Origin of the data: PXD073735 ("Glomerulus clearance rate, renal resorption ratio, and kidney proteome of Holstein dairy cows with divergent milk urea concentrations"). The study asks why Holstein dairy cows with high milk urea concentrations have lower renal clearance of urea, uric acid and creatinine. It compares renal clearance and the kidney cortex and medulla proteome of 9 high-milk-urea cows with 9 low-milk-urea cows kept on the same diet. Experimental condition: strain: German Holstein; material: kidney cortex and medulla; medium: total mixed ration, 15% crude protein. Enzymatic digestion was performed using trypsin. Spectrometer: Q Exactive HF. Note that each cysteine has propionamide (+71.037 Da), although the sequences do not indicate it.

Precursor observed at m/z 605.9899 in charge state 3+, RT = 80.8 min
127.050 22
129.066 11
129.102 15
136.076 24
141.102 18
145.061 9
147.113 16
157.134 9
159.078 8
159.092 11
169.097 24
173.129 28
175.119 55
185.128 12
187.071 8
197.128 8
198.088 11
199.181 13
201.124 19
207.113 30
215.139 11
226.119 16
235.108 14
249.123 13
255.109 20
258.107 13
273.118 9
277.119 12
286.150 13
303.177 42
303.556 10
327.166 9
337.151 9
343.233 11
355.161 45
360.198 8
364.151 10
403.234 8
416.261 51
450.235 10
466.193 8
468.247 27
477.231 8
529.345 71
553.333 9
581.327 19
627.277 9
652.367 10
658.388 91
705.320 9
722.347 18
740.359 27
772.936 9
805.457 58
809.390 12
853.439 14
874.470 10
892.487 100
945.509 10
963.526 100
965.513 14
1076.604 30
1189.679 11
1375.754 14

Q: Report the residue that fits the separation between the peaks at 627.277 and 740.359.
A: Observed 113.082, residue mass 113.084, matched to leucine or isoleucine (L/I).

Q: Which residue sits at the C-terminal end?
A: Arginine, symbol R.

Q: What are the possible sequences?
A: GSQPAGELLASFELIQR
P(correct): 99%

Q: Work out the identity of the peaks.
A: b2-H2O = 127.050; int AG = 129.066; int PA-CO = 141.102; b2 = 145.061; int LA-CO = 157.134; int AS = 159.078; int PA = 169.097; y1 = 175.119; int LA = 185.128; int GE = 187.071; int SF-CO = 207.113; int QP = 226.119; int SF = 235.108; int FE-CO = 249.123; b3-H2O = 255.109; int AGE = 258.107; b3 = 273.118; int FE = 277.119; y2-NH3 = 286.150; y2 = 303.177; int PAGE = 355.161; int SFE = 364.151; y6^2 = 403.234; y3 = 416.261; int PAGEL = 468.247; int SFEL = 477.231; y4 = 529.345; int PAGELL = 581.327; b7 = 627.277; y5 = 658.388; b8-H2O = 722.347; b8 = 740.359; y6 = 805.457; b9 = 853.439; y7-H2O = 874.470; y7 = 892.487; y8-H2O = 945.509; y8 = 963.526; y9 = 1076.604; y10 = 1189.679; y12 = 1375.754

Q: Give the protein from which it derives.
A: Dysferlin (DYSF, A6QQP7), residues 1265 to 1281.

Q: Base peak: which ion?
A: m/z 892.487 is due to y7, that is, the last 7 residues (SFELIQR), charge 1+.

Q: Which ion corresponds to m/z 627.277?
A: The signal at m/z 627.277 is annotated b7: the first 7 residues (GSQPAGE), charge 1+.

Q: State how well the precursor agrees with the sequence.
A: Calculation gives m/z 605.9915, hence an error of -2.6 ppm.